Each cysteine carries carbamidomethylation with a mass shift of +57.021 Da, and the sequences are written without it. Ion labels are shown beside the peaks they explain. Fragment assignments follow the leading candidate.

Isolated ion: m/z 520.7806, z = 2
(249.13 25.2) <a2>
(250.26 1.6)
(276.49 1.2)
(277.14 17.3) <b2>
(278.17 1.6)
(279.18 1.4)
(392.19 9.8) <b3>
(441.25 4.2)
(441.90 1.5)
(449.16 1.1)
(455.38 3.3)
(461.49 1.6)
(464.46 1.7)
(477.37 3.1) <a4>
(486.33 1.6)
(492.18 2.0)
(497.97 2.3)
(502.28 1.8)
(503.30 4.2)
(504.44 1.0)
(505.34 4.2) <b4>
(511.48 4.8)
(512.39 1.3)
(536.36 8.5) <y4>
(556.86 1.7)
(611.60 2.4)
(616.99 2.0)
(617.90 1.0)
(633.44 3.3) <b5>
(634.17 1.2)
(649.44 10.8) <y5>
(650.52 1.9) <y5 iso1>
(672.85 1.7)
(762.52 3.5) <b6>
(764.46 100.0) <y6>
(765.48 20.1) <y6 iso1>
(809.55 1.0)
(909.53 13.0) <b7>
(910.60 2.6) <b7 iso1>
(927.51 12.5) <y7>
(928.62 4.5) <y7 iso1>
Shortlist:
  IYDIKEFL - 0.99
Mods: none
Calculated monoisotopic mass: 1039.5590 Da
Cleavages seen: 7 of 7
Measured neutral mass: 1039.547 Da

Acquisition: Taxonomy: Bacillus subtilis subsp. subtilis str. 168. Recorded for this sample: strain: 168 trp+; material: cells (intracellular proteins); extract: Arg-C digest; method: LTQ Orbitrap Elite, CID. Fragmentation technique: CID. Fragments were measured at unit resolution, so match them within 0.5 m/z.